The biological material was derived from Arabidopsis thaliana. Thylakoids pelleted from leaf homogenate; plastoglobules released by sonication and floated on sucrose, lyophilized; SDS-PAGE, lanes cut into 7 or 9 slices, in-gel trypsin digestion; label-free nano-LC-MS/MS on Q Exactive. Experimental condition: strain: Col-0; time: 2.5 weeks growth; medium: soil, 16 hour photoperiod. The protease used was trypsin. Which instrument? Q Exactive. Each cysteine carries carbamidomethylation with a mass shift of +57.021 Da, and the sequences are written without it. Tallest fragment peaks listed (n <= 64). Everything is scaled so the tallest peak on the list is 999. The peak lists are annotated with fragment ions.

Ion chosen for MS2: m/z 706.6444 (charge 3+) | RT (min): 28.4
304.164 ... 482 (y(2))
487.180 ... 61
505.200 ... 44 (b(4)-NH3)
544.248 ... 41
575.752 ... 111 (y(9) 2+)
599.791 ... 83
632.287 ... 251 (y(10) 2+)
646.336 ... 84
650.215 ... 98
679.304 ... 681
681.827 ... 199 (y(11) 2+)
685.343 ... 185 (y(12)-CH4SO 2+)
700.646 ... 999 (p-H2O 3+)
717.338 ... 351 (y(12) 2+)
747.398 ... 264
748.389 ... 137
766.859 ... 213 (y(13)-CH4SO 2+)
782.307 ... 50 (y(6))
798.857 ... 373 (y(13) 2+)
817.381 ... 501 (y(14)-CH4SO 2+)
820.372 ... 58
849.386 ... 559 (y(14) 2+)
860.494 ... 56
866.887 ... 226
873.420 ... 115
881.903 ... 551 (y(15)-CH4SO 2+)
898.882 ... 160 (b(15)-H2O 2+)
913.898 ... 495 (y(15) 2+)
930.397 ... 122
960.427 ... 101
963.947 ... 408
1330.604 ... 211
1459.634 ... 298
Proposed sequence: QYETM(+31.99)AVLRPDM(+15.99)SEDER
How sure: 90%
Chemical formula: C85H136N24O35S2 | Calculated mass: 2116.9041 Da | Explained intensity: 64% | Backbone bonds with an ion: 9 of 16 | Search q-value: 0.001 | Neutral mass: 2116.911 Da | Residues whose order the peaks leave open: Q1-Y2, R9-D11, M12-D15, E16-R17